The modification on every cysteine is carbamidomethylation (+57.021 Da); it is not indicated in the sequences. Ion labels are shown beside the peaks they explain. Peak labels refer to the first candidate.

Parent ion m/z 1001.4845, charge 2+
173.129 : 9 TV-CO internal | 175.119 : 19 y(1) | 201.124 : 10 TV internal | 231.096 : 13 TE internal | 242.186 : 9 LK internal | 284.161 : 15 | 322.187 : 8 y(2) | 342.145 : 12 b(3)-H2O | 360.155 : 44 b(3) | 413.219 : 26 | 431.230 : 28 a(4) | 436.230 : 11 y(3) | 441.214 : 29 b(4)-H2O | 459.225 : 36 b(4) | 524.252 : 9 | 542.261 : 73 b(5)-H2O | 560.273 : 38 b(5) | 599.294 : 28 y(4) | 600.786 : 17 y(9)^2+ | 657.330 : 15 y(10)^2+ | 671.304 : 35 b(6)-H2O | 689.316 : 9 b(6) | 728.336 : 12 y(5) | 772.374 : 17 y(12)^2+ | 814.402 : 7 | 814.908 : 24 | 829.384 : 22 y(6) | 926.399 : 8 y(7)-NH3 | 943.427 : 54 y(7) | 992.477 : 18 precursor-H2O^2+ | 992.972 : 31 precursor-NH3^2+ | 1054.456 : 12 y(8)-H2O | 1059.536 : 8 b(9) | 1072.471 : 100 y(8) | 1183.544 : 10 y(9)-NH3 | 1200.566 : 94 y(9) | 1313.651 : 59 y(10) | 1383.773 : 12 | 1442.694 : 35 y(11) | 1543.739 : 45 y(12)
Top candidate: [Gln->pyro-Glu]-QFTVTELKENTEYNFR
How sure: confident
Could also be: none in contention
Modifications: cyclisation to pyroglutamate on the N-terminus
Chemical formula: C90H132N22O30
Theoretical neutral mass: 2000.9480 Da
Bond coverage: 13 of 15
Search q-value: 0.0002
Neutral mass: 2000.954 Da

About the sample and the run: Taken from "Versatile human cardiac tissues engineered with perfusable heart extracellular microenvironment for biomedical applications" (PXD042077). The sample was sourced from Sus scrofa domesticus. Experimental condition: material: decellularized heart extracellular matrix hydrogel. The digest was prepared with trypsin. Acquisition details: instrument Q Exactive HF, fragmentation HCD.